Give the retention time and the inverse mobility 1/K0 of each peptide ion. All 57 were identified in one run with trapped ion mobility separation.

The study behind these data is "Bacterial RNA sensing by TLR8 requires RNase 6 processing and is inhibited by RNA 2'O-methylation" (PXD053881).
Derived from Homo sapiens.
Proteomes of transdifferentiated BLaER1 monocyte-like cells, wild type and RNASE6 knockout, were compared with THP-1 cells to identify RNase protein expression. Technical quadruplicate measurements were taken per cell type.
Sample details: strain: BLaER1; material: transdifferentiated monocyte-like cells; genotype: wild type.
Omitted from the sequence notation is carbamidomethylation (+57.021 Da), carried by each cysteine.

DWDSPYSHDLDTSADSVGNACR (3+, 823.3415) RT 57.0 min; 1/K0 = 0.910
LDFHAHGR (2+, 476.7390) RT 7.5 min; 1/K0 = 0.812
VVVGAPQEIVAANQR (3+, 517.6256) RT 45.1 min; 1/K0 = 0.824
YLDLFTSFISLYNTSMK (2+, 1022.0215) RT 95.2 min; 1/K0 = 1.221
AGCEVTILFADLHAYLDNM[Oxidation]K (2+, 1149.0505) RT 90.0 min; 1/K0 = 1.383
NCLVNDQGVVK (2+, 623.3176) RT 26.5 min; 1/K0 = 0.917
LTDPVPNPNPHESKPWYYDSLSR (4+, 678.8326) RT 58.2 min; 1/K0 = 0.914
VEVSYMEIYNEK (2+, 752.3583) RT 57.9 min; 1/K0 = 0.995
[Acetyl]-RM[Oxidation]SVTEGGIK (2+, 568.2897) RT 23.7 min; 1/K0 = 0.893
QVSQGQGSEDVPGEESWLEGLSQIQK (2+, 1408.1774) RT 81.4 min; 1/K0 = 1.381
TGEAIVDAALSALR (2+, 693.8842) RT 85.3 min; 1/K0 = 1.012
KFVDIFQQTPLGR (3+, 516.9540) RT 69.4 min; 1/K0 = 0.816
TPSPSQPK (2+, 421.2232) RT 5.8 min; 1/K0 = 0.758
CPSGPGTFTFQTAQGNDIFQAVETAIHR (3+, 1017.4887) RT 88.3 min; 1/K0 = 1.160
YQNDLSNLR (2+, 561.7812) RT 25.2 min; 1/K0 = 0.924
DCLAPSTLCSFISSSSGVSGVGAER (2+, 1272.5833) RT 82.9 min; 1/K0 = 1.305
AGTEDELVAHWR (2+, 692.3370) RT 40.1 min; 1/K0 = 1.012
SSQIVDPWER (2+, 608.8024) RT 44.9 min; 1/K0 = 0.899
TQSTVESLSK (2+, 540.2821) RT 11.2 min; 1/K0 = 0.847
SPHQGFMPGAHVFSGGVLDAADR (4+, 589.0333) RT 60.7 min; 1/K0 = 0.829
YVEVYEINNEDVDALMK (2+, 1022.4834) RT 76.4 min; 1/K0 = 1.197
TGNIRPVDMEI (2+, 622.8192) RT 51.4 min; 1/K0 = 0.904
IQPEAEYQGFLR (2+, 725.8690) RT 58.2 min; 1/K0 = 0.962
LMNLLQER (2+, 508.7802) RT 49.4 min; 1/K0 = 0.863
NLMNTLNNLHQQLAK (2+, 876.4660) RT 68.5 min; 1/K0 = 1.114
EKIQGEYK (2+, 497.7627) RT 6.3 min; 1/K0 = 0.833
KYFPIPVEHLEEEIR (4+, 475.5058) RT 67.2 min; 1/K0 = 0.829
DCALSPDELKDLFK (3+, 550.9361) RT 79.2 min; 1/K0 = 0.838
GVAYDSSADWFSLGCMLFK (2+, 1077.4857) RT 93.3 min; 1/K0 = 1.203
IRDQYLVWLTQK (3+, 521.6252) RT 66.7 min; 1/K0 = 0.798
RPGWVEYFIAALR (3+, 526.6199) RT 87.9 min; 1/K0 = 0.822
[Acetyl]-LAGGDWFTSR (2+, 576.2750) RT 68.3 min; 1/K0 = 0.865
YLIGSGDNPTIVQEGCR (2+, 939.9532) RT 53.7 min; 1/K0 = 1.120
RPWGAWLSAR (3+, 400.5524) RT 47.5 min; 1/K0 = 0.712
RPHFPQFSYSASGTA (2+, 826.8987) RT 44.4 min; 1/K0 = 1.055
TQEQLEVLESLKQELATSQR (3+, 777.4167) RT 79.6 min; 1/K0 = 0.973
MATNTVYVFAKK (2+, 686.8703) RT 10.1 min; 1/K0 = 1.013
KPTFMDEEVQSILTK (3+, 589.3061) RT 69.9 min; 1/K0 = 0.800
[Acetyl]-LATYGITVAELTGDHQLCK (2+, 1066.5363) RT 79.0 min; 1/K0 = 1.307
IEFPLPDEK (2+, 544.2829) RT 58.7 min; 1/K0 = 0.874
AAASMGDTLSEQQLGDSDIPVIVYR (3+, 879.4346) RT 79.4 min; 1/K0 = 0.966
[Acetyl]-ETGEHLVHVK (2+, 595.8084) RT 12.2 min; 1/K0 = 0.919
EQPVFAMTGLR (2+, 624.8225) RT 62.5 min; 1/K0 = 0.906
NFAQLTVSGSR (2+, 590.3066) RT 36.3 min; 1/K0 = 0.884
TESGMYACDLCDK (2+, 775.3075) RT 30.6 min; 1/K0 = 1.002
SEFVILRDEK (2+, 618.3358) RT 35.4 min; 1/K0 = 0.938
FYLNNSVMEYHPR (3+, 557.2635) RT 53.7 min; 1/K0 = 0.826
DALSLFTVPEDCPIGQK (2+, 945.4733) RT 82.6 min; 1/K0 = 1.130
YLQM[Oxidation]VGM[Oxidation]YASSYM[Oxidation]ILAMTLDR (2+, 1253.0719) RT 86.8 min; 1/K0 = 1.334
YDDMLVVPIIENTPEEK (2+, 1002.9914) RT 81.7 min; 1/K0 = 1.176
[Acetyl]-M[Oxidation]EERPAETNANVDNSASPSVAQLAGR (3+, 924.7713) RT 48.8 min; 1/K0 = 1.005
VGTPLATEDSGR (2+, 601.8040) RT 17.4 min; 1/K0 = 0.895
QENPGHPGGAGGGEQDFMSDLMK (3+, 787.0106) RT 60.1 min; 1/K0 = 0.934
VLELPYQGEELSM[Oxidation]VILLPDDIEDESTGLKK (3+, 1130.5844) RT 89.1 min; 1/K0 = 1.102
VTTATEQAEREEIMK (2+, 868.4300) RT 22.9 min; 1/K0 = 1.131
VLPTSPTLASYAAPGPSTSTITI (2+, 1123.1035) RT 84.7 min; 1/K0 = 1.268
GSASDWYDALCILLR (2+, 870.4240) RT 94.3 min; 1/K0 = 1.074